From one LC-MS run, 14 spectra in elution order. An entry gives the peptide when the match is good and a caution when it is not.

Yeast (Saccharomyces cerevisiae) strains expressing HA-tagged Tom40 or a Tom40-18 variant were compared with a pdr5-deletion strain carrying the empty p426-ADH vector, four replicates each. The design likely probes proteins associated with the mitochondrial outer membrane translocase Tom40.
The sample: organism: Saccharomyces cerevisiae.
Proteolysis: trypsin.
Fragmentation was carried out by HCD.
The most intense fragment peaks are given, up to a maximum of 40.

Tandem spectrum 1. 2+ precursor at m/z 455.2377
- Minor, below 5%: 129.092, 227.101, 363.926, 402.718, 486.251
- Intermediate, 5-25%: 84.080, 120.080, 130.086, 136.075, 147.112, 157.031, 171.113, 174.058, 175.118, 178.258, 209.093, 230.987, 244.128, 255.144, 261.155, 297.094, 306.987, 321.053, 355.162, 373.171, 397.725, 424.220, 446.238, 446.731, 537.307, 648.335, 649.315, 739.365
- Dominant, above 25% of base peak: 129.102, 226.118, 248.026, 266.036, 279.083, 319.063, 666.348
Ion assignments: y1-H2O = 129.102; b2-H2O = 226.118; y5 = 666.348; y1 = 147.112; y3 = 424.220; y2 = 261.155; immonium K-NH3 = 84.080; y4 = 537.307; precursor-NH3++ = 446.731; b3 = 373.171; b2 = 244.128; y1-NH3 = 130.086; b5 = 649.315; immonium Y = 136.075; y6++ = 397.725; b3-H2O = 355.162; y5-H2O = 648.335; precursor-H2O++ = 446.238; b2-NH3 = 227.101; b4 = 486.251
Proposed peptide: DKEIYNK [0.99]
Elemental formula: C40H64N10O14; Calculated monoisotopic mass: 908.4603 Da; Share of listed intensity explained: 44%; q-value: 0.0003; Stretches of unproven order: none

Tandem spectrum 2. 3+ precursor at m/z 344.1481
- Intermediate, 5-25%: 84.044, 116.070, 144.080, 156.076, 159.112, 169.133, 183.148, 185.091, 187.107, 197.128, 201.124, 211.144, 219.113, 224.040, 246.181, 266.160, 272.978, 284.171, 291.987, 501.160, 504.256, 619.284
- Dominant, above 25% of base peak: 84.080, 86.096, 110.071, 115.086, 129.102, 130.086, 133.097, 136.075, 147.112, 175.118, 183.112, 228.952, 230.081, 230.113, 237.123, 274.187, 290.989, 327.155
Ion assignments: immonium Y = 136.075; y1-H2O = 129.102; y1 = 147.112; immonium K-NH3 = 84.080; immonium H = 110.071; y1-NH3 = 130.086; a2 = 237.123; y4 = 504.256; y5 = 619.284; y2 = 284.171; y2-H2O = 266.160
Proposed peptide: TYM[+15.9949]DGYHK [0.99]
Elemental formula: C45H63N11O15S; Calculated monoisotopic mass: 1029.4226 Da; Share of listed intensity explained: 39%; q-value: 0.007; Stretches of unproven order: T1-M3, G5-Y6

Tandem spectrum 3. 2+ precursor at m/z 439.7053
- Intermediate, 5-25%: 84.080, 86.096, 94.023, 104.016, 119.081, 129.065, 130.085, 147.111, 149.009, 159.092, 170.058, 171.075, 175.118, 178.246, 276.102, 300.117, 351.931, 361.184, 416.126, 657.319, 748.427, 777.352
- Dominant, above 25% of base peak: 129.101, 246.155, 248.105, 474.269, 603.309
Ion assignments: y2 = 246.155; y5 = 603.309; a2 = 248.105; y4 = 474.269; y1 = 175.118; immonium L/I = 86.096; y3 = 361.184; y6 = 777.352; b2 = 276.102
Proposed peptide: TC[+71.0371]EIDAR [0.90]

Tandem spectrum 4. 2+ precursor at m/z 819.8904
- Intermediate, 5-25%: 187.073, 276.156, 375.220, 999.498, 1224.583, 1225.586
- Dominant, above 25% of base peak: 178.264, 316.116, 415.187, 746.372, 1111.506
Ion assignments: b3 = 316.116; y9 = 1111.506; b4 = 415.187; b2 = 187.073; y3 = 375.220; y10 13C = 1225.586; y10 = 1224.583; y2 = 276.156
Proposed peptide: DAEVLNC[+71.0371]M[+15.9949]TTVVEK [0.90]

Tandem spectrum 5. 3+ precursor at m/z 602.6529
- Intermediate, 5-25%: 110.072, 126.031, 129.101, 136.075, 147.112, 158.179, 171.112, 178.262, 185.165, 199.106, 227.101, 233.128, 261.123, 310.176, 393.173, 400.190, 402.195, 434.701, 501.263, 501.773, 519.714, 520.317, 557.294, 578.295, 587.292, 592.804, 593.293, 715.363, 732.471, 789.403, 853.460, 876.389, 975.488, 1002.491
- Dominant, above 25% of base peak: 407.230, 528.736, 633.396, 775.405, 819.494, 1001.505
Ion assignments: y3 = 407.230; y7 = 819.494; y5 = 633.396; b10-H2O++ = 528.736; y4 = 520.317; y1 = 147.112; y1-H2O = 129.101; a2 = 171.112; internal PY = 261.123; b7++ = 400.190; y6 = 732.471; immonium Y = 136.075; y2 = 310.176; b2 = 199.106; b8-H2O++ = 434.701; internal PY-CO = 233.128; immonium H = 110.072
Proposed peptide: TPYVHSNSTSVILPYK [0.99]
Elemental formula: C83H128N20O25; Calculated monoisotopic mass: 1804.9359 Da; Share of listed intensity explained: 54%; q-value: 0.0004; Stretches of unproven order: T1-P2, Y3-N7, S8-T9

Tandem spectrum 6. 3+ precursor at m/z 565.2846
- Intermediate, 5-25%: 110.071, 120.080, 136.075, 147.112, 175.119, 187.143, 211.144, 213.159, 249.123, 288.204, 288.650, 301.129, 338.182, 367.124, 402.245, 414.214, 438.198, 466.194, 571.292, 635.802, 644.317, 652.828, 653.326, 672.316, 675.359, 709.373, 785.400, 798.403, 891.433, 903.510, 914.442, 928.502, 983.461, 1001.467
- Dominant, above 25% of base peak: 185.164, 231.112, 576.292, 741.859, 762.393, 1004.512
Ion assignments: y4 = 576.292; y6 = 762.393; y8 = 1004.512; internal LYH = 414.214; a2 = 249.123; y7 = 891.433; y9++ = 571.292; internal YH = 301.129; y3 = 402.245; immonium Y = 136.075; y5 = 675.359; b5-H2O = 672.316; b7-H2O = 914.442; immonium F = 120.080; y1 = 175.119; b8-H2O = 1001.467; b6-H2O = 785.400; immonium H = 110.071; y11++ = 709.373; y5++ = 338.182; y10-NH3++ = 644.317; y10++ 13C = 653.326; y10++ = 652.828; y2 = 288.204; y4++ = 288.650
Proposed peptide: EFLYHLESVC[+71.0371]NIR [0.90]

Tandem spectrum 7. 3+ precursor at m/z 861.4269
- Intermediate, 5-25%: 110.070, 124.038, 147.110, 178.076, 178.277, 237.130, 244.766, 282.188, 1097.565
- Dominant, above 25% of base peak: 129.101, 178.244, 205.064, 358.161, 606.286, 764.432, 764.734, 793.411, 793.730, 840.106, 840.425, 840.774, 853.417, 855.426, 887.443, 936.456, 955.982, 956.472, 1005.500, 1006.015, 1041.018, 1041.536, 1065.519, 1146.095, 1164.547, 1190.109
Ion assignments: y17++ = 955.982; y18++ = 1005.500; y19++ = 1041.018; y22+++ = 793.411; precursor-H2O+++ = 855.426; y5 = 606.286; y21++ = 1146.095; y16++ = 887.443; b2 = 205.064; y1-H2O = 129.101; y20++ = 1097.565; y1 = 147.110; immonium H = 110.070
Proposed peptide: GM[+15.9949]SPLAVHVVNVLGGREEDGWSEK [0.90]
Elemental formula: C111H176N32O37S; Calculated monoisotopic mass: 2581.2595 Da; Share of listed intensity explained: 36%; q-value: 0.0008; Stretches of unproven order: G1-M2, V9-D19, G20-E23

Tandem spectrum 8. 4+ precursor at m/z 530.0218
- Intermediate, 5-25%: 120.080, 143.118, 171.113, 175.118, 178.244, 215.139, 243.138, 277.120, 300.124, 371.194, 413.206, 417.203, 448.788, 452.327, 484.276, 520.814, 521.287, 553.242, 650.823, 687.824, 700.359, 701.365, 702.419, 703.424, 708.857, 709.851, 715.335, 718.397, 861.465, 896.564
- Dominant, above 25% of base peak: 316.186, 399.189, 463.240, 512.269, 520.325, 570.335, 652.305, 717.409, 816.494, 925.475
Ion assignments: y7++ = 463.240; y7 = 925.475; immonium F = 120.080; y10++ = 650.823; b4 = 413.206; y11++ = 700.359; y7-CH4SO = 861.465; y5 = 715.335
Proposed peptide: INGQFGTVEFVPIHFM[+15.9949]HK [0.90]
Elemental formula: C99H145N25O25S; Calculated monoisotopic mass: 2116.0564 Da; Share of listed intensity explained: 22%; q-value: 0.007; Stretches of unproven order: I1-Q4, F5-T7, E9-V11, P12-I13, H14-K18

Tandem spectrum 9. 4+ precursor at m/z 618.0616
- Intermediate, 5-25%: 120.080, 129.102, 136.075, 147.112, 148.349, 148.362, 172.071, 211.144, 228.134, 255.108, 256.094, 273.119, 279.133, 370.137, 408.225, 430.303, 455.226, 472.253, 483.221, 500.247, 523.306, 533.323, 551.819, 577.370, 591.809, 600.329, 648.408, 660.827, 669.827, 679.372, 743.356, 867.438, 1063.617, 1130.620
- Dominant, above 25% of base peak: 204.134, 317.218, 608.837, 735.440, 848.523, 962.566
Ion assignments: y8 = 867.438; immonium F = 120.080; y6 = 679.372; b13-H2O++ = 669.827; b11++ = 591.809; y1-H2O = 129.102; b14-H2O++ = 743.356; y1 = 147.112
Proposed peptide: ELHPDHVPTVGSSFVGMSLFNAK [0.60]

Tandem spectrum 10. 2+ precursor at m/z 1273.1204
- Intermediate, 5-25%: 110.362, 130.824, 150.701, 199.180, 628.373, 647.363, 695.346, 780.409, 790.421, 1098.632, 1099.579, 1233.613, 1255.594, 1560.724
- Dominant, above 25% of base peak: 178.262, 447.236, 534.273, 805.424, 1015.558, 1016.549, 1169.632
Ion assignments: y10 = 1015.558; y4 = 447.236; y8 = 805.424; y5 = 534.273; y12-CH4SO = 1169.632; y12 = 1233.613; a2 = 199.180; y6 = 647.363; b7-H2O = 790.421
Proposed peptide: LIEFGFTDEM[+15.9949]IAM[+15.9949]PISALSGGWK [0.90]
Elemental formula: C116H177N25O35S2; Calculated monoisotopic mass: 2544.2280 Da; Share of listed intensity explained: 54%; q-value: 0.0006; Stretches of unproven order: L1-I11, A12-M13, P14-I15, S16-A17, G20-K23

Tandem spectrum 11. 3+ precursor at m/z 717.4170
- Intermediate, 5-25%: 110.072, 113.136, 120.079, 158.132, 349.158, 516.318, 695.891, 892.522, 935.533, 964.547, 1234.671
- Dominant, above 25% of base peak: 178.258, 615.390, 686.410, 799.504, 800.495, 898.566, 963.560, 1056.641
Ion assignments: y6 = 686.410; y7 = 799.504; b10 = 963.560; y8 = 898.566; y5 = 615.390; y10 = 1056.641; b9 = 892.522; b13-H2O = 1234.671; y4 = 516.318; immonium H = 110.072
Proposed peptide: STIHILGLGAMGTVLAVDLLR [0.90]
Elemental formula: C96H168N26O27S; Calculated monoisotopic mass: 2149.2293 Da; Share of listed intensity explained: 69%; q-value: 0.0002; Stretches of unproven order: S1-G9, G12-T13, D18-R21

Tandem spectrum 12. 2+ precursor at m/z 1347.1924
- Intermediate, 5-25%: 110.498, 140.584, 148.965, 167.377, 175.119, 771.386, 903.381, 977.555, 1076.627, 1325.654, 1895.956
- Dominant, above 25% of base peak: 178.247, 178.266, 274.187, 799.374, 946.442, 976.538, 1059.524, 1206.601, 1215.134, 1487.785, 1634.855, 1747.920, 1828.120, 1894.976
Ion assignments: y12 = 1487.785; y2 = 274.187; y13 = 1634.855; b8 = 946.442; b10 = 1206.601; b9 = 1059.524; y8 = 976.538; b7 = 799.374; y14 = 1747.920; y15 = 1894.976; y1 = 175.119
Proposed peptide: IFNEGTHFIFPWLDTPIIYDVR [0.90]
Elemental formula: C131H185N29O33; Calculated monoisotopic mass: 2692.3690 Da; Share of listed intensity explained: 64%; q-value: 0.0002; Stretches of unproven order: I1-H7, P11-D14, T15-D20

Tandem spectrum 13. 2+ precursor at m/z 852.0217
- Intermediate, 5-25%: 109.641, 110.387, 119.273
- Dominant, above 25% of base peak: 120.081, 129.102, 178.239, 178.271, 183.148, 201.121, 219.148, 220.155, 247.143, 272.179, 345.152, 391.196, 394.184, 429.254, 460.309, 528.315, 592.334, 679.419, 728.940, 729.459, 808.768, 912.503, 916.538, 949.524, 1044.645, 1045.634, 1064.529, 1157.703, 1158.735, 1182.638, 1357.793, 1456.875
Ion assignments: y10 = 1157.703; b2 = 247.143; a2 = 219.148; y9 = 1044.645; y12++ = 679.419; b5-H2O = 528.315; y13++ = 728.940; y8 = 916.538; y12 = 1357.793; b4-H2O = 429.254; y4 = 460.309; y13 = 1456.875; y1-H2O = 129.102; internal VT = 201.121; immonium F = 120.081
Proposed peptide: FVVTVIKDLLDLTVK [0.90]
Elemental formula: C81H139N17O22; Calculated monoisotopic mass: 1702.0281 Da; Share of listed intensity explained: 51%; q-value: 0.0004; Stretches of unproven order: F1-V2, T4-V5, D8-D11, L12-K15

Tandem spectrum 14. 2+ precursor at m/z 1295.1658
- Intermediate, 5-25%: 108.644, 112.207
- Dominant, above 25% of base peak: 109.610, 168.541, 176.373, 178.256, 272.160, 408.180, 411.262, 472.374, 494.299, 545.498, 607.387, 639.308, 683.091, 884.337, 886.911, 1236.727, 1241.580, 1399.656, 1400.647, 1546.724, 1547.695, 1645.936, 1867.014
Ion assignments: y10 = 1241.580; b3 = 272.160; y12 13C = 1400.647; y12 = 1399.656; y13 = 1546.724; y5 = 639.308; internal PSLL = 411.262
Proposed peptide: TLGFPSLLTLFSAPNYLDTYNNK [0.60]